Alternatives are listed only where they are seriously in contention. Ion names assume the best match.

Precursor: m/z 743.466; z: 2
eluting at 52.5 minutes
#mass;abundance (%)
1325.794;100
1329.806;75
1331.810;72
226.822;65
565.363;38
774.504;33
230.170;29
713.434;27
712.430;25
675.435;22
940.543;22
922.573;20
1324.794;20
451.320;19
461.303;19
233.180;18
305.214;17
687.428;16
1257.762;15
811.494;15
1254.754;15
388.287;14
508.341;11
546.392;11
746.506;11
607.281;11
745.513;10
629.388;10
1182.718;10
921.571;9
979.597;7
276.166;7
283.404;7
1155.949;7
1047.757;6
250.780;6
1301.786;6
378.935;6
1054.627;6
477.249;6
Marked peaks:
* 451.320 = y1 +K[TMTpro]
* 508.341 = y2 +G
* 565.363 = y3 +G
* 712.430 = y4 +F
* 811.494 = y5 +V
* 940.543 = y6 +E
* 546.392 = b2 +LK[TMTpro]
* 675.435 = b3 +E
* 774.504 = b4 +V
* 921.571 = b5 +F
* 746.506 = a4
* 305.214 = intact tag
Interpretation: LK[TMTpro]EVFGGK[TMTpro]
Match probability: 99%
Other candidates: none close
Mods: a TMTpro tag on K2 and a TMTpro tag on K8 | Elemental formula: C57[13C]14H118N12[15N]4O17 | Calculated monoisotopic mass: 1484.9212 Da | Explained intensity: 28% | Bonds covered: 6 of 7 | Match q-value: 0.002 | Residues the ladder does not order: L1-K2

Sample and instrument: Proteolysis was carried out with trypsin. Note that the instrument was Orbitrap Fusion Lumos.